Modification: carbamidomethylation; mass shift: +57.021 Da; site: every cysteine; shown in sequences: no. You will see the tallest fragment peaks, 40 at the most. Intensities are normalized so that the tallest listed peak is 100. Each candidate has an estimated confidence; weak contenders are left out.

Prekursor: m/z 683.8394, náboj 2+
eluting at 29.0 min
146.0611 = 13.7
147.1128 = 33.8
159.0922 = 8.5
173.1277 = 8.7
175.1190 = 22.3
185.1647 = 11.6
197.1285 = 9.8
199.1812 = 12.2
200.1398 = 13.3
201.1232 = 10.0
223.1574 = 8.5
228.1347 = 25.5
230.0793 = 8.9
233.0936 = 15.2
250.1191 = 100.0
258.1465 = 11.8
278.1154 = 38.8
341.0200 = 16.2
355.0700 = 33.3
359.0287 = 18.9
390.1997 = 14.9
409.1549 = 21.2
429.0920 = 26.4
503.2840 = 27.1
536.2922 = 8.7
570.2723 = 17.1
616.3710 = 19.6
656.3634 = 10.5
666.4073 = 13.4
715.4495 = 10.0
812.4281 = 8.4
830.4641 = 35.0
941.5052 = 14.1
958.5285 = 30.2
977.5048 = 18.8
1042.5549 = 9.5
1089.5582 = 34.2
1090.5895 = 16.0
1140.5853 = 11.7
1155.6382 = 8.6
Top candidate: NYMQDVILNEK
How sure: firm, 99%
Error: +3.2 ppm | Intensity explained: 54% | Bonds covered: 7 of 10 | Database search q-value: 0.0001 | Measured neutral mass: 1365.664 Da
Labelled peaks: 250.1191 [a2], 278.1154 [b2], 830.4641 [y7], 1089.5582 [y9], 147.1128 [y1], 958.5285 [y8], 503.2840 [y4], 228.1347 [internal-LN], 409.1549 [b3], 616.3710 [y5], 390.1997 [y3], 941.5052 [y8-NH3], 200.1398 [internal-LN-CO], 258.1465 [y2-H2O]

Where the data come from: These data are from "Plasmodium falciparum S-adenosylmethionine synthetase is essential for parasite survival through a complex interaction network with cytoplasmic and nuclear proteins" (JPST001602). Protein digestion was performed with trypsin. Precursor fragmentation: HCD.